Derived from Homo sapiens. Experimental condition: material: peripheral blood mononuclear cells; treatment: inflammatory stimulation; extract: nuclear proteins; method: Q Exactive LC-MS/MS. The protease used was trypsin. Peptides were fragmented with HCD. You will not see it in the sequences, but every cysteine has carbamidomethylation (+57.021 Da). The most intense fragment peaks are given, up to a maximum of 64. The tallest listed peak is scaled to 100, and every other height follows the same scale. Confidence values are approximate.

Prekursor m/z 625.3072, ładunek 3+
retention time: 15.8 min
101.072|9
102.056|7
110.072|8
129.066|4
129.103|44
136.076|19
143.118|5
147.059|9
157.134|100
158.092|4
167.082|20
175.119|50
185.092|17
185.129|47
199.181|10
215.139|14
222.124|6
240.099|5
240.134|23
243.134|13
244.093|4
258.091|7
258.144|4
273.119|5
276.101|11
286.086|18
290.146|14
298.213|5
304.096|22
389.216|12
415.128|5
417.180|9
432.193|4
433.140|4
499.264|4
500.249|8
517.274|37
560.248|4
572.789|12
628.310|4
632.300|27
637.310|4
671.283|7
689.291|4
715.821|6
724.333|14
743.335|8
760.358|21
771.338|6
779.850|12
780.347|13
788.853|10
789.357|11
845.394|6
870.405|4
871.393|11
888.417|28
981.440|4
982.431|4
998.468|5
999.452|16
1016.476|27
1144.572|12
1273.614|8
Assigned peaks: {"175.119": "y1", "290.146": "y2", "389.216": "y3", "517.274": "y4", "632.300": "y5", "760.358": "y6", "888.417": "y7", "1016.476": "y8", "1144.572": "y9", "572.789": "y9²⁺", "1273.614": "y10", "637.310": "y10²⁺", "158.092": "y1-NH3", "273.119": "y2-NH3", "499.264": "y4-H2O", "500.249": "y4-NH3", "743.335": "y6-NH3", "870.405": "y7-H2O", "871.393": "y7-NH3", "998.468": "y8-H2O", "999.452": "y8-NH3", "628.310": "y10-H2O²⁺", "101.072": "Imm-Q", "102.056": "Imm-E"}
Potential peptides:
#1 [Carbamyl]-ALIEMEKQQQDQVDR	0.99
PTMs: carbamylation on the N-terminus; Formula: C76H128N24O29S; Calculated monoisotopic mass: 1872.9000 Da; Explained intensity: 38%; Protein's organism: Homo sapiens; Precursor neutral mass: 1872.900 Da; Order taken from the database: A1-M5